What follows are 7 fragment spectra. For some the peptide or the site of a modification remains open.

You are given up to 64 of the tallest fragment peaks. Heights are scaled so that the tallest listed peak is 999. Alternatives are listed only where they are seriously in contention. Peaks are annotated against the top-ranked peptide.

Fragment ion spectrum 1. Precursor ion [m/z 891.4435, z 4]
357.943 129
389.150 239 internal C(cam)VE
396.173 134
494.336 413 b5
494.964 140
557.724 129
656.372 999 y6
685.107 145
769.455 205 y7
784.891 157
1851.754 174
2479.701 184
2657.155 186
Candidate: PVAILPDVSEQHC(cam)IGC(cam)ALC(cam)VEIC(cam)TALGPDVLR 0.60

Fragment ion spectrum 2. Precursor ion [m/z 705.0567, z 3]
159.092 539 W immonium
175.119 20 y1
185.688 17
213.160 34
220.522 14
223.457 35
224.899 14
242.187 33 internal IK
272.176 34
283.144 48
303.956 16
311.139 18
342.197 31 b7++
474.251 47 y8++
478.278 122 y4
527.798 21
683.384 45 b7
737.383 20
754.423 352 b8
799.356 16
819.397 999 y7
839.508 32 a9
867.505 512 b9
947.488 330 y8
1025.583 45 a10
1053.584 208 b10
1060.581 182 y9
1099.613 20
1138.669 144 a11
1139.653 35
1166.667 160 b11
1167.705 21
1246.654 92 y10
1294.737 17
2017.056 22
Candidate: REVAVGAALWIKPEDFVGR 0.90
Molecular formula: C97H153N27O26
Backbone bonds with an ion: 8 of 18

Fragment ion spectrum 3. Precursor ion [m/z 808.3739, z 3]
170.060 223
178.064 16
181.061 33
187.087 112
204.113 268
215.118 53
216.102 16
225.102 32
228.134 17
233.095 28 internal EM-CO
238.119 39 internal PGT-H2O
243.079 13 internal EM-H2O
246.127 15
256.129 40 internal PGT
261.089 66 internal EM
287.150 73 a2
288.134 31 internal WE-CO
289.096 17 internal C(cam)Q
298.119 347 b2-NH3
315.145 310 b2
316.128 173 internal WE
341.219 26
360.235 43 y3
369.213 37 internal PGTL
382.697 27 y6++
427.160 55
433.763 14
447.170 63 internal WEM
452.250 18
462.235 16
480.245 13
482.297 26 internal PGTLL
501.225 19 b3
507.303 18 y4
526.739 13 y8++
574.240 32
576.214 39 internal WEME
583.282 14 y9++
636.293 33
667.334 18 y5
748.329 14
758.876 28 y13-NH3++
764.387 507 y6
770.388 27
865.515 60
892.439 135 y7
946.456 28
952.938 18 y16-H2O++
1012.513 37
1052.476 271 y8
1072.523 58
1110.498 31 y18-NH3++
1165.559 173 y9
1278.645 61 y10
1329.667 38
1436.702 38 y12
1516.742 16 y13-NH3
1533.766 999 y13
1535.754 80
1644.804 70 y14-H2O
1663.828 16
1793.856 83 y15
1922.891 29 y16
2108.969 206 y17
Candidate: WQWEMEPGTLLC(cam)QPC(cam)FGRK 0.99
Molecular formula: C108H159N29O29S3
Backbone bonds with an ion: 13 of 18

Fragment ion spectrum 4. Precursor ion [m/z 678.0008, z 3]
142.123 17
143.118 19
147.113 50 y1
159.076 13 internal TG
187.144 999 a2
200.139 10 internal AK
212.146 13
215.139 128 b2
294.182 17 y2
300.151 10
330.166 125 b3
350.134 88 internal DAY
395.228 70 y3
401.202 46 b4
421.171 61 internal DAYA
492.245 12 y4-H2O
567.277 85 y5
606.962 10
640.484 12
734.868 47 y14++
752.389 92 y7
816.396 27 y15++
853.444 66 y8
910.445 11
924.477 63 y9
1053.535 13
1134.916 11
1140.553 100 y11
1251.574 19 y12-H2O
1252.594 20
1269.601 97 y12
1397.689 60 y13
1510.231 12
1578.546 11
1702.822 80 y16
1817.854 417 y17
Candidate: TIDAYAKESEATGKGDTFK 0.99
Molecular formula: C88H138N22O33
Backbone bonds with an ion: 14 of 18

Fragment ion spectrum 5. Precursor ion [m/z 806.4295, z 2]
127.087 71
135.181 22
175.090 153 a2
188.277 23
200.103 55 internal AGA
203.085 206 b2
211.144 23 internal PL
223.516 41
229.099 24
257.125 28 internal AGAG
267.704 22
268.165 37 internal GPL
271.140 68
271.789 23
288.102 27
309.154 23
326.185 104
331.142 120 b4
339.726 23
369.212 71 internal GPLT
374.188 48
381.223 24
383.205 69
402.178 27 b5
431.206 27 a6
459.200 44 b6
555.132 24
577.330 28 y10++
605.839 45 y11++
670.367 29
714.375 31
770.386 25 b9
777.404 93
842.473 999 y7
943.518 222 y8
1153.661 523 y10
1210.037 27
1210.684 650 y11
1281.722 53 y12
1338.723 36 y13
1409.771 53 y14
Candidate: AMAGAGPLTPEELARK 0.90
Molecular formula: C69H118N20O22S
Backbone bonds with an ion: 7 of 15

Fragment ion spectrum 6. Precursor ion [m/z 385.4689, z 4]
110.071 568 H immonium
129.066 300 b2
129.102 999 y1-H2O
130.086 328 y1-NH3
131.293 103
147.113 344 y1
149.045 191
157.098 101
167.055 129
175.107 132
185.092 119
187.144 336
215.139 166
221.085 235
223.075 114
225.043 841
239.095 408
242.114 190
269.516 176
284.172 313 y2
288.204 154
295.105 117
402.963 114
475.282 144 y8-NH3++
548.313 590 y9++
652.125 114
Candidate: AGTTIEQAKEILHK 0.90
Molecular formula: C67H115N19O22
Backbone bonds with an ion: 4 of 13

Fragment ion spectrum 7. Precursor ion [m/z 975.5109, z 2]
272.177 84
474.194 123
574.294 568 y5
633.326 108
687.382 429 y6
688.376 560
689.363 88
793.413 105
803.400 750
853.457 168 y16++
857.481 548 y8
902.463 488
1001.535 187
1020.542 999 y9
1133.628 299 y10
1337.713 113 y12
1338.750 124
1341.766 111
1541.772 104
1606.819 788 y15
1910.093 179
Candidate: MIVGPDGFLYAVIGDLNR 0.90
Molecular formula: C89H140N22O25S
Backbone bonds with an ion: 8 of 17

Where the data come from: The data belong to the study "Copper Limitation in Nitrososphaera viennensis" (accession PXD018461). The sample was sourced from Nitrososphaera viennensis EN76. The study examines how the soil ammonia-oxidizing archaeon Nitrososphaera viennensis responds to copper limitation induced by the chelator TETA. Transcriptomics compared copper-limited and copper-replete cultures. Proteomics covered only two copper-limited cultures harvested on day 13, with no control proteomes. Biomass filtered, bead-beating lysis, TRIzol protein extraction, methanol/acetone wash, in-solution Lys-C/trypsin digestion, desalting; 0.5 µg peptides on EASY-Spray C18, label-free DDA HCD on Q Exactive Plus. For digestion, trypsin was used. The instrument used was Q Exactive Plus. Fragment m/z values are singly charged equivalents where a charge could be assigned, and as recorded otherwise.